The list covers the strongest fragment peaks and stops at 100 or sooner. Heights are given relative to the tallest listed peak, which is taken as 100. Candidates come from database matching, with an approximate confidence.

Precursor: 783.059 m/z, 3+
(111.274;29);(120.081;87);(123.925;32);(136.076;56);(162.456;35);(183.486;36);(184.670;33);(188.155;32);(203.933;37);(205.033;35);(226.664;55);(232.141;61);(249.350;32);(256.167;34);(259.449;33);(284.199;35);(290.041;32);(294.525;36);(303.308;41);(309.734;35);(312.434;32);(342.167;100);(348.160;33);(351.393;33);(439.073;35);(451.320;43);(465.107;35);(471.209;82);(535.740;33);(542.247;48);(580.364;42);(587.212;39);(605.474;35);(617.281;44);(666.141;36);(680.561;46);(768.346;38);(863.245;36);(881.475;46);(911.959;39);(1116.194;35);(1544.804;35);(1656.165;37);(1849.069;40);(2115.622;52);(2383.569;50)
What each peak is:
451.320	y1
580.364	y2
342.167	b3
471.209	b4
542.247	b5
881.475	y5-CH4SO
136.076	imm. Y
Ranked matches:
* (+42.01)-ADLEAVLADVSYLM(+15.99)AM(+15.99)EK(+304.21)	0.90
Theoretical neutral mass: 2346.1659 Da; Explained intensity: 22%; Bond coverage: 5 of 17; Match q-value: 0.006; Order not shown by the fragments: A1-L3, V6-M16

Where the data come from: Taxon: Homo sapiens. The sample: strain: LNCaP; material: nuclear lysate. Enzyme: trypsin. Measured on Orbitrap Exploris 480 (HCD).